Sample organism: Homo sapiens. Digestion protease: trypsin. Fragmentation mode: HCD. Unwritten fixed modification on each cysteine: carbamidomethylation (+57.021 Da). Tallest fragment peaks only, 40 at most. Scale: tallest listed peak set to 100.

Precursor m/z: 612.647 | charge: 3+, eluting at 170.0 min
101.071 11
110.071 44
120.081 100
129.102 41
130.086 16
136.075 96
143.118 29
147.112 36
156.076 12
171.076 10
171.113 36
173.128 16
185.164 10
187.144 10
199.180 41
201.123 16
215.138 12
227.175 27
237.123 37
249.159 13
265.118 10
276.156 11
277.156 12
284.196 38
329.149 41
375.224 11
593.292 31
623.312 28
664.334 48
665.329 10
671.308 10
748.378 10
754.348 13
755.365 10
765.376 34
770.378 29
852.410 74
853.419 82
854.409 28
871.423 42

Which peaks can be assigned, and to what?
- imm. H, 110.071
- imm. F, 120.081
- y1-H2O+, 129.102
- y1-NH3+, 130.086
- internal GI-CO, 143.118
- y1+, 147.112
- internal GI, 171.113
- internal IS-CO, 173.128
- internal TI-CO, 187.144
- internal IS, 201.123
- internal TI, 215.138
- y2+, 276.156
- y3+, 375.224
- y5+, 593.292
- b6+, 623.312
- y6+, 664.334
- y7+, 765.376
- b7+, 770.378
- y8+, 852.410
- b8-H2O+, 853.419
- b8-NH3+, 854.409
- b8+, 871.423

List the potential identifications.
VN(deam)THGIFTISTASMVEK [99%]

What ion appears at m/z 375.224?
The ion at m/z 375.224 is y3+, corresponding to the last 3 residues (VEK), charge 1+.

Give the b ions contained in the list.
b6, b7 and b8.